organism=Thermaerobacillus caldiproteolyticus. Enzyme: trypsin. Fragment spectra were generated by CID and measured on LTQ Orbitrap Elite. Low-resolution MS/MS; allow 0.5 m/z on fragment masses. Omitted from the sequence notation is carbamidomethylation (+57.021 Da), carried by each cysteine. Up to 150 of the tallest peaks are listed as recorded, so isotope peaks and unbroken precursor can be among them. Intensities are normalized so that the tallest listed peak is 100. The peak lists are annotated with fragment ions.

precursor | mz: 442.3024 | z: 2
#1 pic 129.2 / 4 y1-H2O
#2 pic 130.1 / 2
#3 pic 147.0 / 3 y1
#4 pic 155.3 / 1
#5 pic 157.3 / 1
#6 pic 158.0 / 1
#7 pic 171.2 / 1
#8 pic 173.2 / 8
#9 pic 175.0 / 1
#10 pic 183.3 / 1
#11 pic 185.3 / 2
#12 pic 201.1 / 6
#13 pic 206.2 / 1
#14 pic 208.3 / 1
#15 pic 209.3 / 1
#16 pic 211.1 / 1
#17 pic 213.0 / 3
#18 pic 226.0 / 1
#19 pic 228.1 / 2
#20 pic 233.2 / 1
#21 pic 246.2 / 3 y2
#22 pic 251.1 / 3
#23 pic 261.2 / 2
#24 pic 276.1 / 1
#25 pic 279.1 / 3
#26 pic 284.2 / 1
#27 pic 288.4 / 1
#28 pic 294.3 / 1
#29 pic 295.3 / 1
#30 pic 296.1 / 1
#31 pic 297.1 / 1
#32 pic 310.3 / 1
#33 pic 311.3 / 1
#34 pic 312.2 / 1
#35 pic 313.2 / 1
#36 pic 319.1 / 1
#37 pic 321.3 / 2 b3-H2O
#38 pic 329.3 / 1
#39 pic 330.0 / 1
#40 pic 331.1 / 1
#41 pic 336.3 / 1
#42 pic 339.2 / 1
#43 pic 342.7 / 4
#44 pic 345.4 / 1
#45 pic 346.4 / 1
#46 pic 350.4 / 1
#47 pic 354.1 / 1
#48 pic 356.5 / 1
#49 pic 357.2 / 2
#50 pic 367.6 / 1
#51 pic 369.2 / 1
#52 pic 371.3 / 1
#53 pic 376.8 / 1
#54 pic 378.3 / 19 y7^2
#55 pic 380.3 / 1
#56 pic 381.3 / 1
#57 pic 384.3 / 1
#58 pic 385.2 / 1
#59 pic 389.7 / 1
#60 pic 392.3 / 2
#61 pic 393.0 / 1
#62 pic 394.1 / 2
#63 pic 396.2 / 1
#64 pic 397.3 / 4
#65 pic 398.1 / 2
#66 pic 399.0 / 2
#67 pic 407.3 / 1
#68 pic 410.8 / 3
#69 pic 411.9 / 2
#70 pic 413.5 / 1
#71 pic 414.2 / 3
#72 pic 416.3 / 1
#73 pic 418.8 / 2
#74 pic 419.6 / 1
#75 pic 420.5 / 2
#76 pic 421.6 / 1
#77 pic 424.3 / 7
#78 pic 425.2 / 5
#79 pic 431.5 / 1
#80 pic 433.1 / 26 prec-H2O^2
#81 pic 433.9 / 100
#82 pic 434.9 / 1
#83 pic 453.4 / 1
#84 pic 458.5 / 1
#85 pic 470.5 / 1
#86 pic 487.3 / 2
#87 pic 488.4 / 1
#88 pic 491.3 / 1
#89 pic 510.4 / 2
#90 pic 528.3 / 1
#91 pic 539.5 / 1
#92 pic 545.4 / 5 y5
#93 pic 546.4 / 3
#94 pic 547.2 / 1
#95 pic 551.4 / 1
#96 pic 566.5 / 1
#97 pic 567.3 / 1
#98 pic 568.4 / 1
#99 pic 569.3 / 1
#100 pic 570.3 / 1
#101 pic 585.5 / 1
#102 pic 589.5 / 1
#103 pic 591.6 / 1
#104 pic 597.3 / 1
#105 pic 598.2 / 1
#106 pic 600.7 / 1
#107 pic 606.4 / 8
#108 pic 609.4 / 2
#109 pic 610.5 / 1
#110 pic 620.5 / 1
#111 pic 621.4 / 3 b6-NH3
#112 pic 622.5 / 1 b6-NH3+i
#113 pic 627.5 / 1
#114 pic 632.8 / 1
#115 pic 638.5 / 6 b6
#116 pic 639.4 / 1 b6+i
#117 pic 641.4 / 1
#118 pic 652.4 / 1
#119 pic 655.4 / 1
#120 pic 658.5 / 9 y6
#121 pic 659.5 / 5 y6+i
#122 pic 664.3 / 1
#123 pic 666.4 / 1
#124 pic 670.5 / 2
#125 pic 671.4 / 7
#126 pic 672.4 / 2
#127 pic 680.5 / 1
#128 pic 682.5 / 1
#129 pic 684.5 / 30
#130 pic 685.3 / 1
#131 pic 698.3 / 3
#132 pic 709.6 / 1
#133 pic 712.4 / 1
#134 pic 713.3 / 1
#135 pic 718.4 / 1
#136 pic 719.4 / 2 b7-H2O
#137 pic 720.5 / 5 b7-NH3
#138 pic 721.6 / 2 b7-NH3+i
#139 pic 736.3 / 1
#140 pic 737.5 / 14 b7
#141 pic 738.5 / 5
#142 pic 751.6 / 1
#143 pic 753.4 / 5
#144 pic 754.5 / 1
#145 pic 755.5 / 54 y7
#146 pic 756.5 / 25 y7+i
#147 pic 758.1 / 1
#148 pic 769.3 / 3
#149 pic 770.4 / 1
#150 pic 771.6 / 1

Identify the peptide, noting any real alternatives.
{"KPLSLVVK": "almost certain"}

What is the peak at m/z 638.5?
m/z 638.5, ion b6, the first 6 residues (KPLSLV), charge 1+.